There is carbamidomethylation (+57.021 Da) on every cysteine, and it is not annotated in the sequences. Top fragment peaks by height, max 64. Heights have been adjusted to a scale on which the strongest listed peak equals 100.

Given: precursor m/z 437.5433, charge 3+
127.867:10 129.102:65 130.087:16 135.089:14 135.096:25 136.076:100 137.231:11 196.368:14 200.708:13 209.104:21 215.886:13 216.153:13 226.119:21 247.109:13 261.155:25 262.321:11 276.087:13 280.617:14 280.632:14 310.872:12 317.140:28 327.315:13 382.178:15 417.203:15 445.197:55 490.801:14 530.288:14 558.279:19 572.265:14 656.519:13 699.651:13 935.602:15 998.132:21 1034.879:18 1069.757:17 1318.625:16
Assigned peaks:
261.155 → y2
317.140 → b2
445.197 → b3
558.279 → b4
129.102 → y1-H2O
130.087 → y1-NH3
572.265 → y5-H2O
417.203 → a3
530.288 → a4
136.076 → Imm-Y
Candidate: CRQIYEEANK (0.90)

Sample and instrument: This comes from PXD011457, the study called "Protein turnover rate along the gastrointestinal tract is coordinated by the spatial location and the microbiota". The biological material was derived from Mus musculus. Experimental condition: fraction: SAX fraction pH 11. Protease for the digest: trypsin. Fragmentation was done with HCD.